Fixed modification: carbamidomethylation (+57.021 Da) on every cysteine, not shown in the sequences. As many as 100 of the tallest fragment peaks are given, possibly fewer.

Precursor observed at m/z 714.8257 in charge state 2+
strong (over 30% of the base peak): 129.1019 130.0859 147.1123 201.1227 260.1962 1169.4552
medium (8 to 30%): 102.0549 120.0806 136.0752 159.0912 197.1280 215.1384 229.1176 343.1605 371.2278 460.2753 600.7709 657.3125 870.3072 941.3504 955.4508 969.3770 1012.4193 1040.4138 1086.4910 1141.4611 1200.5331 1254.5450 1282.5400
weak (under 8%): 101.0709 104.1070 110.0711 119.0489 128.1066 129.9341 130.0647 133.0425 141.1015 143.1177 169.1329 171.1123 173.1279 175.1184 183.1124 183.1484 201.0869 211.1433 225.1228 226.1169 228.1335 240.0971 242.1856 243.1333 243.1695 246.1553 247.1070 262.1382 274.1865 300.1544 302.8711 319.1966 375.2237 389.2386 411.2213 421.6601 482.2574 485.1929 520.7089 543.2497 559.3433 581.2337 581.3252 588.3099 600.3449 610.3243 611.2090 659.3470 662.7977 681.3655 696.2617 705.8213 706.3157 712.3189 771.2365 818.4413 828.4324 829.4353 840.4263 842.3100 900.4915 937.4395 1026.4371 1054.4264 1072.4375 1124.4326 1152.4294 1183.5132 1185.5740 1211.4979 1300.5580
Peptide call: DLNMDCVVAEIK with a sodium ion in place of a proton (+21.982 Da) (unlocalised) (prob. 90%)
Observed mass: 1427.637 Da
Peak annotations: y1 at 147.1123 | y2 at 260.1962 | y3 at 389.2386 | y4 at 460.2753 | y5 at 559.3433 | y7 at 818.4413 | y8 at 955.4508 | y9 at 1086.4910 | y10 at 1200.5331 | y10++ at 600.7709 | y11++ at 657.3125 | b2 at 229.1176 | b3 at 343.1605 | b5 at 611.2090 | b6 at 771.2365 | b7 at 870.3072 | b8 at 969.3770 | b9 at 1040.4138 | b10 at 1169.4552 | b11 at 1282.5400 | y1-H2O at 129.1019 | y1-NH3 at 130.0859 | y2-H2O at 242.1856 | y2-NH3 at 243.1695 | y3-H2O at 371.2278 | y8-H2O at 937.4395 | y10-NH3 at 1183.5132 | b10-NH3 at 1152.4294 | a2 at 201.1227 | a7 at 842.3100 | a9 at 1012.4193 | a10 at 1141.4611 | a11 at 1254.5450 | parent-H2O++ at 705.8213 | parent-NH3++ at 706.3157 | int VA-CO at 143.1177 | int VA at 171.1123 | int AE at 201.0869 | int EI-CO at 215.1384 | int EI-H2O at 225.1228 | int LN at 228.1335 | int EI at 243.1333 | int VAE at 300.1544 | imm(E) at 102.0549 | imm(C(cam)) at 133.0425

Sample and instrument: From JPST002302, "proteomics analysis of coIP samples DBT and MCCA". The sample was taken from Mus musculus. The sample: treatment: anti-MCCA antibody pull-down. Proteins were proteolysed with trypsin. Precursors were fragmented using HCD; instrument: Q Exactive.